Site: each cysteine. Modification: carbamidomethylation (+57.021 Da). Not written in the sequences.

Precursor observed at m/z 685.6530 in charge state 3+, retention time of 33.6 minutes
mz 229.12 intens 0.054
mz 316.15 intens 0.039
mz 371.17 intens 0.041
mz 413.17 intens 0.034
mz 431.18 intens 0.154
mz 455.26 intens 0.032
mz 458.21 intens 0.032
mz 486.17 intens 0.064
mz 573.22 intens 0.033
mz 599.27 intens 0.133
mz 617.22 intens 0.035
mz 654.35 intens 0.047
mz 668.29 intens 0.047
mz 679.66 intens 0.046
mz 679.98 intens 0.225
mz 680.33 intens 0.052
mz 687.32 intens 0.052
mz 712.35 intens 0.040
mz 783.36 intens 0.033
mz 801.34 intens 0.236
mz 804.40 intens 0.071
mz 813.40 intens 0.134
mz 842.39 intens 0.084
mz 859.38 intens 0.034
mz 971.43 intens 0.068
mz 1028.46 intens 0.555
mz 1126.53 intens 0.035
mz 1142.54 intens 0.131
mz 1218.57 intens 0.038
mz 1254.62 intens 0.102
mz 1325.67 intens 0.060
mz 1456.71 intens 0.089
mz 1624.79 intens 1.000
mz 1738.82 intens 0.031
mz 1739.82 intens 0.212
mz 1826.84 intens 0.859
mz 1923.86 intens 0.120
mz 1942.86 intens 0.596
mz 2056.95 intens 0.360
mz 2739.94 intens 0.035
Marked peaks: y7 at 842.39; y8 +E at 971.43; y9 +G at 1028.46; y11 +LL at 1254.62; y12 +A at 1325.67; y13 +M at 1456.71; y15 +PA at 1624.79; y16 +D at 1739.82; y17 +S at 1826.84; b2 +LD at 229.12; b3 +S at 316.15; b4 +D at 431.18; b6 +PA at 599.27; b8 +MA at 801.34; y18-H2O at 1923.86; b4-H2O at 413.17; p-H2O^3 at 679.66; p-NH3^3 at 679.98; internal PAMA at 371.17
Ranked matches:
- LDSDPAMALLGEEDNLSHK (very high, 99%)
Modifications: none
Molecular formula: C86H139N23O33S
Share of listed intensity explained: 68%
Bond coverage: 9 of 18
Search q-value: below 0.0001
Precursor neutral mass: 2053.937 Da

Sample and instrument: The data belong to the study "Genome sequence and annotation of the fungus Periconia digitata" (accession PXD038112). The biological material was derived from Periconia digitata. Experimental condition: strain: Y3 (CNCM I-4278); material: mycelium. Proteins were cut into peptides with trypsin. Source instrument: timsTOF Pro.